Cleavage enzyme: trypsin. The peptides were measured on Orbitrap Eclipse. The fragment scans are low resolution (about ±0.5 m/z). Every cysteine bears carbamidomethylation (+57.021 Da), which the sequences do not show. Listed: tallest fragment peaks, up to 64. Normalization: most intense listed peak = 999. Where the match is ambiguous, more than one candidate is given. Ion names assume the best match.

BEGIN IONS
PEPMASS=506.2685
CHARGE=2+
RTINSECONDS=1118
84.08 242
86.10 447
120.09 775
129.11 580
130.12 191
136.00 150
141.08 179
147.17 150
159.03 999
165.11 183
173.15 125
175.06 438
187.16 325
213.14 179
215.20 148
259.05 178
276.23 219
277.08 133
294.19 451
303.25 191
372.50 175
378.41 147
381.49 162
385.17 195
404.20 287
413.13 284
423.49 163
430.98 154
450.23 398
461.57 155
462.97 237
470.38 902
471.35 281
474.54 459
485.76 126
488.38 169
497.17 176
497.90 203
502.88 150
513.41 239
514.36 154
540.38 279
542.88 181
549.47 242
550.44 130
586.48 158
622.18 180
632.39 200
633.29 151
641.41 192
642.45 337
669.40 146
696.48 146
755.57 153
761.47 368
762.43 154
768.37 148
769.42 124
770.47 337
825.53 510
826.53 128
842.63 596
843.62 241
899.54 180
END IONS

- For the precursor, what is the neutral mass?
  First m/z − 1.00728, then × 2: 1010.522 Da.

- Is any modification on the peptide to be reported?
  Affirmative: oxidation on M4.

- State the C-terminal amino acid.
  Arginine, written R.

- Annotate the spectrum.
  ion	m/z
y1 +R	175.06
y2 +K	303.25
y3 +F	450.23
y4 +V	549.47
y5 +M(+15.99)	696.48
y6 +E	825.53
b2 +SV	187.16
a2	159.03
y7^2+ or b4	462.97
precursor-18^2+	497.17
Imm-F	120.09
y6 13C	826.53

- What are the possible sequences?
  SVEM(+15.99)VFKR
Certainty: 99%

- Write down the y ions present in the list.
  y1, y2, y3, y4, y5 and y6.

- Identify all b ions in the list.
  b2.

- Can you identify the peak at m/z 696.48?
  The peak at m/z 696.48 is y5: the last 5 residues (MVFKR), charge 1+.

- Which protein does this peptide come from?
  Alveolin domain containing intermediate filament IMC7 (IMC7, S8GJM7), residues 312 to 319.